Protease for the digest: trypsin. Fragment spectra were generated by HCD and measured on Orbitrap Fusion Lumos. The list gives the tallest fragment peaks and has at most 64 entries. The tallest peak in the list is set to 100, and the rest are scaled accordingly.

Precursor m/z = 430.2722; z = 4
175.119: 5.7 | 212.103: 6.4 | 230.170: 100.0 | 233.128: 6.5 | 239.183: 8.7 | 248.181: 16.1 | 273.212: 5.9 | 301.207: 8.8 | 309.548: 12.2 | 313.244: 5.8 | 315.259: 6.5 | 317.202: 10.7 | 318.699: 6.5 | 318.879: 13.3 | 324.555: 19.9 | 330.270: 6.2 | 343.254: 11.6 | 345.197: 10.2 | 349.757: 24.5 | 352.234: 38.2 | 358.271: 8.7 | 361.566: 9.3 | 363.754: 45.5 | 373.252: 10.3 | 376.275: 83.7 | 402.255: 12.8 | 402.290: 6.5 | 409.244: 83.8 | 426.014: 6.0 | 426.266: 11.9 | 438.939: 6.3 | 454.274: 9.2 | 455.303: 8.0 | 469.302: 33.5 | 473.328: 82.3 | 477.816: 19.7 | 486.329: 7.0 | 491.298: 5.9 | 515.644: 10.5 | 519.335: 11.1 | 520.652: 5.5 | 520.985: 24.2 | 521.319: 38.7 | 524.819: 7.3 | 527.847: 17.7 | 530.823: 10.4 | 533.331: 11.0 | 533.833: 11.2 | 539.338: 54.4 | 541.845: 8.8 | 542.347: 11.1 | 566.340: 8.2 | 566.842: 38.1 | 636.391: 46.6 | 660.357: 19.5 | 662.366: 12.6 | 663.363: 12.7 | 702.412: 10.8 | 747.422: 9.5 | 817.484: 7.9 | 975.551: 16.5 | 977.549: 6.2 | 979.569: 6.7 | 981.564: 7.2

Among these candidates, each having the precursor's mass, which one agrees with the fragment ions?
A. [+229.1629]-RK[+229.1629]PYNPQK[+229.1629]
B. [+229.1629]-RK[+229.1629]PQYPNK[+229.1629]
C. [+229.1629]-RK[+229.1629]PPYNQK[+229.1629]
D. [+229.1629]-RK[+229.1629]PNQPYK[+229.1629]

D; [+229.1629]-RK[+229.1629]PNQPYK[+229.1629].

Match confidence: 0.98
Identified fragments: 230.170 tag ion | 318.699 y3++ | 318.879 b4+++ | 361.566 b5+++ | 363.754 b2-NH3++ | 376.275 y1 | 426.014 prec-NH3++++ | 426.266 prec-NH3++++ 13C | 469.302 b4-NH3++ | 477.816 b4++ | 533.331 b5-NH3++ | 533.833 b5-NH3++ 13C | 539.338 y2 | 541.845 b5++ | 542.347 b5++ 13C | 636.391 y3 | 747.422 y4-NH3 | 975.551 y6